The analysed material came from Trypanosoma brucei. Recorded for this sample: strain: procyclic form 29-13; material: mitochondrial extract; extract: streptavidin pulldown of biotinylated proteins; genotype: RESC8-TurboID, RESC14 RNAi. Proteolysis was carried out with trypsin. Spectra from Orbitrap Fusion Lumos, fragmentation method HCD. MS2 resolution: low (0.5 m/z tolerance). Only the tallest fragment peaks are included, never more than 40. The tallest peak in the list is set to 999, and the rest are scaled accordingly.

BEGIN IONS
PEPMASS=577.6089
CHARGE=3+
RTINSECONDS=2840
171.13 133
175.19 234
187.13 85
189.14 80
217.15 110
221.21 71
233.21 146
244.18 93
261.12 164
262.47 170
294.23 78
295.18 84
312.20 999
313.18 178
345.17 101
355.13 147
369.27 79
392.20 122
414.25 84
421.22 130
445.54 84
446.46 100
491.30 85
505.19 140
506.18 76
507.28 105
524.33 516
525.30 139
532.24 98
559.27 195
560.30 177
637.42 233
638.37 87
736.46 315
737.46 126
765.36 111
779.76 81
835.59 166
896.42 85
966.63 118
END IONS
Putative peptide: TDQC(cam)PYMVVLPDHR (confidence 99%)
Mods: carbamidomethylation on C4 | Molecular formula: C74H115N21O23S2 | Theoretical neutral mass: 1729.7916 Da | Precursor error: +7.7 ppm | Explained intensity: 60% | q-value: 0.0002 | Protein match: Uncharacterized protein (Tb09.160.0760, Q38FW3) | Residues: 197-210 | Taxon: Trypanosoma brucei
Peak assignments: 175.19 (y1), 189.14 (a2), 217.15 (b2), 294.23 (y2-18), 295.18 (y2-17), 312.20 (y2), 345.17 (b3), 505.19 (b4), 507.28 (y4-17), 524.33 (y4), 525.30 (y4 isotope), 637.42 (y5), 638.37 (y5 isotope), 736.46 (y6), 737.46 (y6 isotope), 765.36 (b6), 835.59 (y7), 896.42 (b7), 966.63 (y8)